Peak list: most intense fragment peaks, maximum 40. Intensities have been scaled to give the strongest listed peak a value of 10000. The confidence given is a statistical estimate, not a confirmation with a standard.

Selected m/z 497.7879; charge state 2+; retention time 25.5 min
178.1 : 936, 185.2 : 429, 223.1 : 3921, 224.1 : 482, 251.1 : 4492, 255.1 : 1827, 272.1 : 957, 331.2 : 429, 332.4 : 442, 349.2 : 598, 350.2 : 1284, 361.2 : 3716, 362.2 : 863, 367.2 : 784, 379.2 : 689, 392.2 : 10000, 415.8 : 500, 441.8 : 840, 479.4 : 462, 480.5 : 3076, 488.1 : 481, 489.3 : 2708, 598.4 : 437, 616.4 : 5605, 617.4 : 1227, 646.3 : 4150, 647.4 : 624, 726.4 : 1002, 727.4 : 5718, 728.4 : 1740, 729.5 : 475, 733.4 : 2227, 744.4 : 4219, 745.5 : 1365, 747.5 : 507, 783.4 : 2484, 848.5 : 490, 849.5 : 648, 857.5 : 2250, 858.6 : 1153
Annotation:
- a2, 223.1
- b2, 251.1
- y3-H2O, 331.2
- y3, 349.2
- b3-H2O, 361.2
- b3, 379.2
- y6-H2O, 598.4
- y6, 616.4
- y6 M+1, 617.4
- b6, 646.3
- b6 M+1, 647.4
- y7-H2O, 726.4
- y7-NH3, 727.4
- y7-NH3 M+1, 728.4
- y7, 744.4
- y7 M+1, 745.5
- b7, 747.5
- b8, 848.5
- y8, 857.5
- y8 M+1, 858.6
Best hit: HIQPGITTK, 99%
Chemical formula: C44H75N13O13; Calculated monoisotopic mass: 993.5607 Da; Bond coverage: 6 of 8; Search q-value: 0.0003; Protein: Methionine aminopeptidase (map, A0A7W0BZF7); Location: 30-38; Protein's organism: Thermaerobacillus caldiproteolyticus

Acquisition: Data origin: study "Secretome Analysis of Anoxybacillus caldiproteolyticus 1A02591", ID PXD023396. Derived from Thermaerobacillus caldiproteolyticus. Recorded for this sample: strain: 1A02591; material: culture supernatant (secretome); medium: casein medium (0.3% casein, 0.2% yeast extract, artificial seawater, pH 7.5); time: 12 h growth at 55°C; extract: TCA/acetone precipitated proteins, trypsin digest; genome: JAEILW000000000. Digestion: trypsin. Instrument: LTQ Orbitrap Elite; fragmentation: CID. The fragment scans are low resolution (about ±0.5 m/z).